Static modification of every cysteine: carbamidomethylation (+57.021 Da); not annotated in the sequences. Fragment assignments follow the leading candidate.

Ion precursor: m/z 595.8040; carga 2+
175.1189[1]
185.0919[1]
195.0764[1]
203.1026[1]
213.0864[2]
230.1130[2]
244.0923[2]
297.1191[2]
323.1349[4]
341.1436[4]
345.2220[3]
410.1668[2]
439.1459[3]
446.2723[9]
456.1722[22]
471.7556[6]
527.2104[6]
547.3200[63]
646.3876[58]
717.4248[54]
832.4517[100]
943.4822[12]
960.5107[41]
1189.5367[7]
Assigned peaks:
  175.1189 y1
  345.2220 y3
  446.2723 y4
  547.3200 y5
  646.3876 y6
  717.4248 y7
  832.4517 y8
  960.5107 y9
  943.4822 y9-17
  471.7556 y9-18^2
  213.0864 b2-18
  341.1436 b3-18
  456.1722 b4-18
  527.2104 b5-18
  203.1026 a2
  230.1130 internal-TQ
  244.0923 internal-QD
Sequence: ETQDAVTTGIR - 0.99
PTMs: none; Precursor mass error: -0.4 ppm; Intensity explained: 95%; Bond coverage: 8 of 10; Protein's organism: Physcomitrium patens; Observed mass: 1189.593 Da

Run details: The sample was prepared from Physcomitrium patens. Protein digestion was performed with trypsin. Data were collected on LTQ Orbitrap Velos.